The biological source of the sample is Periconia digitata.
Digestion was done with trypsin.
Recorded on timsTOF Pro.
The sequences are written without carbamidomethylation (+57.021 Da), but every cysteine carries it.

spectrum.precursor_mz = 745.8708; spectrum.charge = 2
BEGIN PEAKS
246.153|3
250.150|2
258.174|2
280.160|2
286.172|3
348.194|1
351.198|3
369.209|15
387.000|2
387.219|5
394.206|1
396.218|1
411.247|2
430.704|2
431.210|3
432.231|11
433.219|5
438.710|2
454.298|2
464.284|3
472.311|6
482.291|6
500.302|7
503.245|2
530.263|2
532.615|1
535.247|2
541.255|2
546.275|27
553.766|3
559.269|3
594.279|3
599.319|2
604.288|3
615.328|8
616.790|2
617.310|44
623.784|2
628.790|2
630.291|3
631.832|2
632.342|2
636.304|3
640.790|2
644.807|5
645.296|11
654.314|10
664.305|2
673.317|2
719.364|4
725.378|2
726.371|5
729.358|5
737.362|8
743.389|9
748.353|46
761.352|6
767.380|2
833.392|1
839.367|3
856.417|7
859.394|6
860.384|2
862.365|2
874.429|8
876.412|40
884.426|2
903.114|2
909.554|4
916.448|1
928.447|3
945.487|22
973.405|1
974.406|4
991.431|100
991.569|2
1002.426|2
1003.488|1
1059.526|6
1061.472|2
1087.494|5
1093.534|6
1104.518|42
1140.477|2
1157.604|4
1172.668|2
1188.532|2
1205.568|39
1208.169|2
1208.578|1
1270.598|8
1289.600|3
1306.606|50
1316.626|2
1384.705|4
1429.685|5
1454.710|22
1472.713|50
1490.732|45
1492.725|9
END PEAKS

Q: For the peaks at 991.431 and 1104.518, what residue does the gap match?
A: Difference 113.087, in line with leucine or isoleucine (L/I) (residue mass 113.084).

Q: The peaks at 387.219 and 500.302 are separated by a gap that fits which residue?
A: The gap amounts to 113.083; the matching residue is leucine or isoleucine (L/I) at residue mass 113.084.

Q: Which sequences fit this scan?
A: ALTTLDQMANWAR (prob. 99%)

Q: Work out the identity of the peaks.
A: y2+ (246.153); y3+ (432.231); y4+ (546.275); y5+ (617.310); y6+ (748.353); y7+ (876.412); y7++ (438.710); y8+ (991.431); y9+ (1104.518); y10+ (1205.568); y11+ (1306.606); b3+ (286.172); b4+ (387.219); b5+ (500.302); b6+ (615.328); b7+ (743.389); b8+ (874.429); b9+ (945.487); b10+ (1059.526); b12+ (1316.626); y7-NH3+ (859.394); y8-NH3+ (974.406); y9-NH3+ (1087.494); y10-NH3+ (1188.532); y10-H2O++ (594.279); y11-NH3+ (1289.600); y11-H2O++ (644.807); y11-NH3++ (645.296); b4-H2O+ (369.209); b5-H2O+ (482.291); b7-H2O+ (725.378); b7-NH3+ (726.371); b8-H2O+ (856.417); b9-NH3+ (928.447); a5+ (472.311); precursor-NH3++ (737.362); precursor+ (1490.732); TTLD internal (431.210)

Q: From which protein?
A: NADH:ubiquinone oxidoreductase-like 20kDa subunit domain-containing protein (PDIGIT_LOCUS11695, A0A9W4UM94), residues 129 to 141.

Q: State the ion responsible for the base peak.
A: The signal at m/z 991.431 corresponds to y8+, namely the last 8 residues (DQMANWAR), charge 1+.